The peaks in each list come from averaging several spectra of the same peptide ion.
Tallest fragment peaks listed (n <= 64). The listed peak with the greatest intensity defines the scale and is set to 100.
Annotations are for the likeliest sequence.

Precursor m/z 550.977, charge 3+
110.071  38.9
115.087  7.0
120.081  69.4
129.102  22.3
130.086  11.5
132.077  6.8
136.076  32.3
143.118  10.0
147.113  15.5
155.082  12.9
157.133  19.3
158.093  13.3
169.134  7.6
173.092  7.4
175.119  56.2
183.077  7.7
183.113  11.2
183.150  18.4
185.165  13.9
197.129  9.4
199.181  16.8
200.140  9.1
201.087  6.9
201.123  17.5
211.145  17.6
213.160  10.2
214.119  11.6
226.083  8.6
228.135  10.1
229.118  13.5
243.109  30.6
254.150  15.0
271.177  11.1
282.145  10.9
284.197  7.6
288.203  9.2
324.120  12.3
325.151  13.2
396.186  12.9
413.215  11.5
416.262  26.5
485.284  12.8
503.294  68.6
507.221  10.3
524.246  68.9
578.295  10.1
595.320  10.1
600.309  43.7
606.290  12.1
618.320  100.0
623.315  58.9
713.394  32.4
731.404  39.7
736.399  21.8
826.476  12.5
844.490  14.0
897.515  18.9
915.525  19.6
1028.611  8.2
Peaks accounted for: 618.320 -> y6, 524.246 -> b5, 503.294 -> y5, 623.315 -> b6, 175.119 -> y1, 600.309 -> y6-H2O, 731.404 -> y7, 713.394 -> y7-H2O, 243.109 -> internal-NQ, 416.262 -> y4, 736.399 -> b7, 915.525 -> y9, 897.515 -> y9-H2O, 201.123 -> internal-LD-CO, 254.150 -> a3, 844.490 -> y8, 185.165 -> internal-VI-CO, 229.118 -> internal-LD, 158.093 -> y1-NH3, 396.186 -> b4, 155.082 -> a2, 485.284 -> y5-H2O, 826.476 -> y8-H2O, 606.290 -> b6-NH3, 214.119 -> internal-VN, 413.215 -> internal-AVNQ, 271.177 -> y2-NH3, 282.145 -> b3, 507.221 -> b5-NH3, 213.160 -> internal-VI, 228.135 -> internal-QV, 595.320 -> a6, 288.203 -> y2, 200.140 -> internal-QV-CO, 1028.611 -> y10, 183.077 -> b2, 284.197 -> internal-VIA
Top hit: E[-18.0106]AVNQVIALLDSGALR
Confidence in the match: 99%
Not ruled out: none
Mods: cyclisation to pyroglutamate on E1 | Chemical formula: C72H123N21O23 | Explained intensity: 70% | Backbone bonds with an ion: 13 of 15 | Protein match: 2,3,4,5-tetrahydropyridine-2,6-dicarboxylate N-succinyltransferase (dapD, P0A9D8) | Order taken from the database: E1-A2, G13-A14

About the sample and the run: The biological source of the sample is Escherichia coli. Fragmentation technique: HCD.